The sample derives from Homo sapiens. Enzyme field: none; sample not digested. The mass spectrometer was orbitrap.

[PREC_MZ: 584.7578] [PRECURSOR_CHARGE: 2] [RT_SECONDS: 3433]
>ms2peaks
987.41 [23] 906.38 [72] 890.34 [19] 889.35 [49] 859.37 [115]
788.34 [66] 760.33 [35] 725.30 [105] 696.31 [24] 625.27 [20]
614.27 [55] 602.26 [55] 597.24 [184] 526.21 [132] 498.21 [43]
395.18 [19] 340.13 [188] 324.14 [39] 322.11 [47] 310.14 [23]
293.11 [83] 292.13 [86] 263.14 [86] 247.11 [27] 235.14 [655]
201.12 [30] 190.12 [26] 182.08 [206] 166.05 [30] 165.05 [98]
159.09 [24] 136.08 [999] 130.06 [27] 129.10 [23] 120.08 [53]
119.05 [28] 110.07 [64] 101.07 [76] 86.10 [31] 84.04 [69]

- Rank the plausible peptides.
  YVSDHWAQY (99%)

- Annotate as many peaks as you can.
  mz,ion
84.04,imm. Q-NH3
101.07,imm. Q
110.07,imm. H
136.08,imm. Y
159.09,imm. W
182.08,y1
235.14,a2
263.14,b2
292.13,y2-H2O
293.11,y2-NH3
310.14,y2
322.11,int SDH-H2O
324.14,int HW
340.13,int SDH
395.18,int HWA
526.21,int SDHW
602.26,b5
788.34,b6
859.37,b7
889.35,y7-NH3
906.38,y7

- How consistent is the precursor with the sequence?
  The calculated value is m/z 584.7565, and the resulting error is +2.2 ppm.

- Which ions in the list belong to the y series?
  y1, y2 and y7.

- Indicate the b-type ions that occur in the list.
  b2, b5, b6 and b7.

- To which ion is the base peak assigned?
  m/z 136.08, ion imm. Y, the immonium ion of tyrosine.